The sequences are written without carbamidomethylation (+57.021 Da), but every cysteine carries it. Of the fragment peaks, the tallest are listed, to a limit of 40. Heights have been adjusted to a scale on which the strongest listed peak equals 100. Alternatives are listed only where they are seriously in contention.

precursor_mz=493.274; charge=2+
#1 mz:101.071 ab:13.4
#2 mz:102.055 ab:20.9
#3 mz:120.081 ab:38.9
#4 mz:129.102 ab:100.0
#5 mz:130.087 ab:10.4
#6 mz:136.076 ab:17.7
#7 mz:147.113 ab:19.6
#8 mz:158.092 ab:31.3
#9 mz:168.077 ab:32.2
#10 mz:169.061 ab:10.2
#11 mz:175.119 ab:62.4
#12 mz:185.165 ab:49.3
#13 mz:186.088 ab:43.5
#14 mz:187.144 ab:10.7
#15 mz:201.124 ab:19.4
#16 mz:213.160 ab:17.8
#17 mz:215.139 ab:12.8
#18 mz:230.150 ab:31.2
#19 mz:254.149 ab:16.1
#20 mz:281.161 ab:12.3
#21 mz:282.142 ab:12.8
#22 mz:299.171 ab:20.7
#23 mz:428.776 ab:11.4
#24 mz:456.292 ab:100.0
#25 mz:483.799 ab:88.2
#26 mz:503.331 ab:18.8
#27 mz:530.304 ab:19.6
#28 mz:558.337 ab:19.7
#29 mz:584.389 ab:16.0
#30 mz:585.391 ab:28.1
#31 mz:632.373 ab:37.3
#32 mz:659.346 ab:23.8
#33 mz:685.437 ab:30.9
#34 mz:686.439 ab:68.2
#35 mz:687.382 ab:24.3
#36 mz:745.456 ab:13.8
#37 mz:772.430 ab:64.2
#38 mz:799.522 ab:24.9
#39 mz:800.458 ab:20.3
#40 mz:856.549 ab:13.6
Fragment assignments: {"y1": 175.119, "y5": 558.337, "y6": 687.382, "y7": 800.458, "b2": 186.088, "b3": 299.171, "b2-H2O": 168.077, "b2-NH3": 169.061, "b3-H2O": 281.161, "b3-NH3": 282.142, "a2": 158.092, "imm Q": 101.071, "imm E": 102.055}
Assignment: NALEAQLAR (confidence 0.99)
Elemental formula: C41H72N14O14
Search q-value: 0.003
Protein match: Rootletin-like coiled-coil domain-containing protein (DPMN_119769, A0A9D4GJU7)
Cleavage: one end was not made by the enzyme

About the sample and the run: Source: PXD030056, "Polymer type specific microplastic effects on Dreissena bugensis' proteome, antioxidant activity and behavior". Source species: Dreissena rostriformis bugensis. Experimental condition: material: digestive gland. The digestion used trypsin. Recorded on Q Exactive HF-X.